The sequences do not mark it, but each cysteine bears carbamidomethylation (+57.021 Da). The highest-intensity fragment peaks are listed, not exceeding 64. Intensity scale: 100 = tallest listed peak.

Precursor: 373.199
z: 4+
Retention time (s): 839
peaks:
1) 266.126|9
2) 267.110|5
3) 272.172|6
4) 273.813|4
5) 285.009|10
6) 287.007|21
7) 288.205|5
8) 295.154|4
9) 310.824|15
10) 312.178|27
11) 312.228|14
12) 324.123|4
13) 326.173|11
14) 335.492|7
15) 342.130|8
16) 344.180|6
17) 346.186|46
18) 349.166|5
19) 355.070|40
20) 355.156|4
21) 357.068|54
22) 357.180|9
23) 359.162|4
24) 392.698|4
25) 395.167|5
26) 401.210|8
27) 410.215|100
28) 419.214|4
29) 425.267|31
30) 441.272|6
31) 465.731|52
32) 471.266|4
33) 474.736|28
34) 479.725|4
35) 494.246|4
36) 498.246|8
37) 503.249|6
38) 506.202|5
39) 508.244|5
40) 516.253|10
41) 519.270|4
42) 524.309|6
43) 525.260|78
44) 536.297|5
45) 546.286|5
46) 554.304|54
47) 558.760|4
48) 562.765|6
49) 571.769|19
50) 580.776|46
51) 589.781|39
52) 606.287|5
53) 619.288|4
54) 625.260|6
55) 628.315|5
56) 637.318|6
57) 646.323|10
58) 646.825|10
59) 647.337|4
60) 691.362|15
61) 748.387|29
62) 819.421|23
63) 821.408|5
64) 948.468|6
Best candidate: VVLETEAGHEIHR, 0.99
Calculated monoisotopic mass: 1488.7685 Da
Share of listed intensity explained: 70%
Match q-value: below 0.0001
From protein: DUF2914 domain-containing protein (MXAN_2025, Q1DAR9)
Residues: 401-413
Organism: Myxococcus xanthus
Residues whose order the peaks leave open: H12-R13
Ion assignments: 266.126 internal AGH, 267.110 internal HE, 273.813 y7^3, 295.154 y2-NH3, 312.178 y2, 312.228 b3, 326.173 internal LET-H2O, 344.180 internal LET, 346.186 y5^2, 395.167 internal EAGH, 401.210 y7-H2O^2, 410.215 y7^2, 425.267 y3, 441.272 b4, 465.731 y8-H2O^2, 474.736 y8^2, 516.253 y9-H2O^2, 524.309 b5-H2O, 525.260 y9^2, 536.297 y4-H2O, 554.304 y4, 580.776 y10-H2O^2, 589.781 y10^2, 637.318 y11-H2O^2, 646.323 y11^2, 646.825 y11^2 isotope, 691.362 y5, 748.387 y6, 819.421 y7, 948.468 y8

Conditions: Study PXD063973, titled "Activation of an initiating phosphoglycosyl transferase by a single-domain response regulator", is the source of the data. Species: Myxococcus xanthus DK 1622. Experimental condition: strain: DK1622 background; material: cells. Proteolytic enzyme: trypsin. Instrument = Orbitrap Exploris 480; fragmentation = HCD.